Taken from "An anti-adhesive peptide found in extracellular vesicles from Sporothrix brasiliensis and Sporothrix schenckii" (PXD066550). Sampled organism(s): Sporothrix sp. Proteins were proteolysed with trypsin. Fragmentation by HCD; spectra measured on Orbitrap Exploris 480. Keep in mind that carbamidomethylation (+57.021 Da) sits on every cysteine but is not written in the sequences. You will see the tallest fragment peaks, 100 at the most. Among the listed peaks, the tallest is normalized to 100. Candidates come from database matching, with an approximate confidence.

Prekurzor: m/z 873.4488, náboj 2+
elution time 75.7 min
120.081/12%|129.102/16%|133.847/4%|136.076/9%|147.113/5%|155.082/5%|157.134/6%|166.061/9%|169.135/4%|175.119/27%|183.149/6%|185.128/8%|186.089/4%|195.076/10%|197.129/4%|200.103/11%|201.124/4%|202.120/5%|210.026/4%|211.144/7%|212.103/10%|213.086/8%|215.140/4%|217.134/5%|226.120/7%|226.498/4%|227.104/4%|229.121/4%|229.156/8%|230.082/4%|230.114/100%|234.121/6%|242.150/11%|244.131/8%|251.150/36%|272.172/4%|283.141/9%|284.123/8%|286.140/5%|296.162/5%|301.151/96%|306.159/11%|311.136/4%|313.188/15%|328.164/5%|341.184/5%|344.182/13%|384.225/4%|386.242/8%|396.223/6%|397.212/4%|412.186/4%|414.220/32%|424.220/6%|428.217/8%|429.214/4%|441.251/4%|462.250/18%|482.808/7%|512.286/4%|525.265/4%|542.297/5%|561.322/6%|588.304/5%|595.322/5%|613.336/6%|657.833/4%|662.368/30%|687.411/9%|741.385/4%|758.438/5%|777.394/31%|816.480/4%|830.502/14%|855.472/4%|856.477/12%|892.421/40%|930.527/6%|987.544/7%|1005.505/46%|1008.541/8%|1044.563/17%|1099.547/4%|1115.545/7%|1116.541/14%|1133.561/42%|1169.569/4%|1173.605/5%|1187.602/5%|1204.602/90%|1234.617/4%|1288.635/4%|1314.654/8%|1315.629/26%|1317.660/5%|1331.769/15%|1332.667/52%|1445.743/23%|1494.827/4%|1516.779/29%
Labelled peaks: y1 at 175.119; y2 at 306.159; y4 at 462.250; y5 at 561.322; y6 at 662.368; y7 at 777.394; y8 at 892.421; y9 at 1005.505; y10 at 1133.561; y11 at 1204.602; y12 at 1332.667; y13 at 1445.743; y14 at 1516.779; b2 at 230.114; b3 at 301.151; b5 at 542.297; b6 at 613.336; b7 at 741.385; y10-H2O at 1115.545; y10-NH3 at 1116.541; y12-H2O at 1314.654; y12-NH3 at 1315.629; y12-H2O++ at 657.833; b2-H2O at 212.103; b2-NH3 at 213.086; b3-H2O at 283.141; b3-NH3 at 284.123; b4-H2O at 396.223; b4-NH3 at 397.212; b5-NH3 at 525.265; b6-H2O at 595.322; a2 at 202.120; internal AL-CO at 157.134; internal AL at 185.128; internal QA at 200.103; internal TV at 201.124; internal ID at 229.121; internal LQ at 242.150; internal QAL at 313.188; internal QAQ at 328.164; internal ALQA at 384.225; internal AQID at 428.217
First choice: TQALQAQIDDTVGVMR (99%)
Molecular formula: C72H124N22O26S
Explained intensity: 66%
Order not fixed by the main ion series: T1-Q2, G13-V14